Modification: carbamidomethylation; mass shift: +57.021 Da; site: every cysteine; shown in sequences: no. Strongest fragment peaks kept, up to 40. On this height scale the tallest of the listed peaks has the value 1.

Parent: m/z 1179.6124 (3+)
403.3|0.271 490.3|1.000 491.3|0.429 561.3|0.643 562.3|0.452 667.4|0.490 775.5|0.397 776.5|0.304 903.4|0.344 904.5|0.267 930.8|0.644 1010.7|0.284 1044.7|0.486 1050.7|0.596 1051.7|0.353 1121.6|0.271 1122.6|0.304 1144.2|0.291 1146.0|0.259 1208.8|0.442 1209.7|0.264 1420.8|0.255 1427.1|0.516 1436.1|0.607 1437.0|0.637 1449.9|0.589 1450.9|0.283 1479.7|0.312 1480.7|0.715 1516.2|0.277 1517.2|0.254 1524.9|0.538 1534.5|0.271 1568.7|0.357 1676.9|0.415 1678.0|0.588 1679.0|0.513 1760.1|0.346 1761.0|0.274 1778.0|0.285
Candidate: DQLNPVPAM(+15.99)LLGALNLTPIEVAQ(+0.98)AFQTIASGGNR
Confidence: 45%
Lower-ranked matches: DQLNPVPAM(+15.99)LLGALNLTPIEVAQAFQ(+0.98)TIASGGNR (confidence 30%); DQLNPVPAM(+15.99)LLGALNLTPIEVAQAFQTIASGGN(+0.98)R (confidence 5%); DQLNPVP(+15.99)AMLLGALNLTPIEVAQ(+0.98)AFQTIASGGNR (confidence 5%); something unlisted (confidence 15%)
Too few site-determining ions to place the modification firmly.
Annotated peaks for the leading candidate:
403.3 y4
490.3 y5
491.3 y5 isotope
561.3 y6
667.4 b6
775.5 y8
903.4 y9
930.8 y18++
1044.7 y20++
1050.7 y10
1051.7 y10 isotope
1121.6 y11
1144.2 b22++
1208.8 b11 or b23++
1420.8 y14
1436.1 y28++
1449.9 b14
1450.9 b14 isotope
1676.9 b16
1760.1 y17
1761.0 y17 isotope
1778.0 b17

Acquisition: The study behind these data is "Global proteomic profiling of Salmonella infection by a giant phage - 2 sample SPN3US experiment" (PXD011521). The study profiles the proteome of Salmonella enterica serovar Typhimurium cells infected with the giant phage SPN3US. It compares them with an uninfected culture at 20 minutes post infection. Each sample's gel lane was cut into six slices that were analysed separately. Cells pelleted and boiled in SDS buffer; SDS-PAGE with six gel slices per lane; TCEP reduction, iodoacetamide alkylation, trypsin digestion; label-free HPLC-ESI-MS/MS on an LTQ Orbitrap Velos Pro. The peptides come from proteins digested with trypsin. Analysis was carried out on LTQ Orbitrap Velos. MS2 resolution: low (0.5 m/z tolerance).